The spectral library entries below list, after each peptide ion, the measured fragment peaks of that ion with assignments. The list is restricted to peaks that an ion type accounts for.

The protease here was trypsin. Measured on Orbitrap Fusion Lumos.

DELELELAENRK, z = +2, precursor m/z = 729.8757
102.055 / 4 "imm. E"
129.102 / 10 "y1-H2O"
130.086 / 3 "y1-NH3"
147.113 / 11 "y1"
215.139 / 16 "int EL-CO"
217.082 / 33 "a2"
225.124 / 6 "int EL-H2O"
243.133 / 37 "int EL"
245.076 / 100 "b2"
303.211 / 4 "y2"
330.165 / 5 "a3"
340.149 / 5 "b3-H2O"
354.166 / 5 "int ELE-H2O"
356.219 / 6 "int LEL"
358.160 / 44 "b3"
372.176 / 8 "int ELE"
417.256 / 19 "y3"
421.228 / 3 "y7-H2O++"
469.194 / 5 "b4-H2O"
486.779 / 9 "y8++"
487.201 / 37 "b4"
542.291 / 7 "y9-H2O++"
546.299 / 21 "y4"
599.328 / 3 "y5-H2O"
617.335 / 52 "y5"
841.452 / 6 "y7-H2O"
842.435 / 9 "y7-NH3"
859.463 / 89 "y7"
972.544 / 94 "y8"
1083.573 / 13 "y9-H2O"
1101.588 / 77 "y9"
1214.673 / 36 "y10"
Match probability: 99%

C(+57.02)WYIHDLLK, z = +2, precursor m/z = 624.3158
110.071 / 7 "imm. H"
129.102 / 12 "y1-H2O"
130.086 / 15 "y1-NH3"
133.043 / 12 "a1"
136.076 / 7 "imm. Y"
147.113 / 23 "y1"
159.091 / 6 "imm. W"
201.122 / 1 "int DL-CO"
229.118 / 2 "int DL"
242.185 / 2 "y2-H2O"
251.149 / 3 "int IH"
253.093 / 13 "int HD"
260.196 / 11 "y2"
319.122 / 100 "a2"
329.105 / 4 "b2-H2O"
347.116 / 43 "b2"
366.177 / 19 "int IHD"
373.280 / 10 "y3"
414.211 / 5 "int YIH"
479.260 / 19 "int IHDL"
482.182 / 2 "a3"
488.308 / 17 "y4"
492.171 / 2 "b3-H2O"
510.179 / 26 "b3"
529.240 / 18 "int YIHD"
607.358 / 3 "y5-H2O"
615.313 / 3 "p-H2O++"
738.450 / 31 "y6"
760.321 / 5 "b5"
857.338 / 9 "b6-H2O"
875.348 / 33 "b6"
883.495 / 1 "y7-H2O"
901.512 / 68 "y7"
1070.562 / 5 "y8-NH3"
1087.591 / 11 "y8"
1101.518 / 4 "b8"
1247.619 / 17 "p"
Match probability: 99%

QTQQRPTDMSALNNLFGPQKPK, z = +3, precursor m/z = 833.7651
101.071 / 21 "a1"
104.053 / 9 "imm. M"
129.102 / 16 "y1-H2O"
147.112 / 10 "y1"
202.119 / 7 "a2"
226.118 / 33 "int PQ"
226.155 / 11 "y2-H2O"
228.134 / 10 "int LN"
229.092 / 14 "int NN"
244.165 / 49 "y2"
283.139 / 19 "int GPQ"
314.135 / 7 "int PTD"
342.176 / 11 "int LNN"
354.212 / 39 "int PQK"
372.260 / 19 "y3"
411.234 / 24 "int GPQK"
430.209 / 18 "int FGPQ"
597.373 / 26 "y5"
625.307 / 17 "b5-NH3"
642.334 / 14 "b5"
654.393 / 78 "y6"
784.864 / 17 "b14-NH3++"
801.466 / 100 "y7"
914.549 / 16 "y8"
937.441 / 38 "b8-H2O"
938.430 / 36 "b8-NH3"
955.457 / 38 "b8"
1028.591 / 32 "y9"
1068.490 / 9 "b9-H2O"
1069.467 / 13 "b9-NH3"
1086.493 / 12 "b9"
1125.604 / 17 "y10-NH3"
1142.627 / 51 "y10"
1155.514 / 77 "b10-H2O"
1173.530 / 32 "b10"
1226.551 / 54 "b11-H2O"
1244.565 / 71 "b11"
1255.710 / 12 "y11"
1329.655 / 12 "a12"
1339.627 / 15 "b12-H2O"
1357.655 / 20 "b12"
1453.687 / 24 "b13-H2O"
1471.706 / 10 "b13"
1585.742 / 17 "b14"
1681.817 / 10 "b15-NH3"
1698.826 / 12 "b15"
2253.128 / 9 "y20-NH3"
Match probability: 99%

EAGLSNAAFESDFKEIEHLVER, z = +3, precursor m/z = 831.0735
110.071 / 12 "imm. H"
120.080 / 38 "imm. F"
173.092 / 31 "a2"
175.118 / 68 "y1"
183.076 / 49 "b2-H2O"
258.107 / 51 "b3"
273.120 / 29 "int SNA"
353.182 / 19 "b4-H2O"
650.355 / 27 "y10++"
653.371 / 39 "y5"
751.387 / 29 "y12++"
782.408 / 39 "y6"
815.914 / 28 "y13++"
895.498 / 39 "y7"
960.474 / 30 "y16++"
1007.502 / 17 "y8-NH3"
1024.528 / 93 "y8"
1146.050 / 17 "y20++"
1152.637 / 26 "y9"
1299.695 / 24 "y10"
1414.745 / 22 "y11"
1501.741 / 26 "y12"
1777.868 / 100 "y14"
1848.911 / 96 "y15"
2033.989 / 65 "y17"
2121.033 / 72 "y18"
Match probability: 99%

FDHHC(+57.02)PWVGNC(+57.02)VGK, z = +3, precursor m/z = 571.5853
110.071 / 21 "imm. H"
120.081 / 23 "imm. F"
129.102 / 28 "y1-H2O"
130.086 / 3 "y1-NH3"
133.043 / 10 "imm. C(cam)"
147.112 / 8 "y1"
159.091 / 24 "imm. W"
186.124 / 5 "y2-H2O"
187.107 / 26 "y2-NH3"
204.134 / 19 "y2"
235.108 / 4 "a2"
253.092 / 8 "int DH"
256.144 / 16 "int PW-CO"
275.123 / 8 "int HH"
284.140 / 13 "int PW"
298.096 / 7 "int HC(+57.02)"
303.203 / 10 "y3"
332.102 / 17 "int GNC(+57.02)"
383.207 / 3 "int PWV"
390.153 / 3 "int DHH"
400.162 / 12 "b3"
431.171 / 5 "int VGNC(+57.02)"
435.156 / 4 "int HHC(+57.02)"
463.232 / 12 "y4"
508.756 / 4 "y9++"
509.224 / 9 "a4"
519.209 / 4 "b4-H2O"
537.222 / 14 "b4"
577.273 / 7 "y5"
634.296 / 100 "y6"
669.257 / 8 "a5"
679.240 / 5 "b5-H2O"
697.250 / 49 "b5"
733.366 / 61 "y7"
766.307 / 7 "a6"
794.303 / 11 "b6"
919.445 / 13 "y8"
952.387 / 90 "a7"
980.383 / 39 "b7"
1016.491 / 9 "y9"
1079.451 / 9 "b8"
Match probability: 99%

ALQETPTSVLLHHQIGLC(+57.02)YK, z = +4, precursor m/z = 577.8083
101.071 / 10 "imm. Q"
110.071 / 10 "imm. H"
129.102 / 7 "y1-H2O"
130.086 / 2 "y1-NH3"
133.043 / 2 "imm. C(cam)"
136.076 / 4 "imm. Y"
147.113 / 6 "y1"
157.133 / 51 "a2"
159.113 / 2 "int SV-CO"
171.113 / 8 "int IG"
181.097 / 3 "int TP-H2O"
185.128 / 14 "b2"
187.108 / 2 "int SV"
199.107 / 6 "int TP"
203.103 / 2 "int ET-CO"
213.087 / 5 "int ET-H2O"
230.114 / 4 "int QE-CO"
231.098 / 2 "int ET"
240.098 / 6 "int QE-H2O"
242.149 / 3 "int LQ"
251.149 / 3 "int LH"
258.108 / 9 "int QE"
275.125 / 3 "int HH"
300.192 / 2 "int SVL"
310.175 / 8 "y2"
313.187 / 4 "b3"
341.145 / 6 "int QET-H2O"
359.155 / 8 "int QET"
364.234 / 3 "int LLH"
385.209 / 2 "int PTSV"
470.206 / 11 "y3"
525.266 / 2 "b5-H2O"
543.274 / 5 "b5"
611.371 / 2 "int PTSVLL"
640.311 / 22 "y5"
753.395 / 16 "y6"
864.431 / 8 "y7-NH3"
881.455 / 14 "y7"
1018.512 / 50 "y8"
1155.573 / 18 "y9"
1268.656 / 24 "y10"
1381.738 / 46 "y11"
1480.807 / 23 "y12"
1549.828 / 6 "y13-H2O"
1567.838 / 54 "y13"
1747.920 / 9 "y15-H2O"
1765.937 / 100 "y15"
1866.986 / 16 "y16"
2106.078 / 33 "y18-H2O"
Match probability: 99%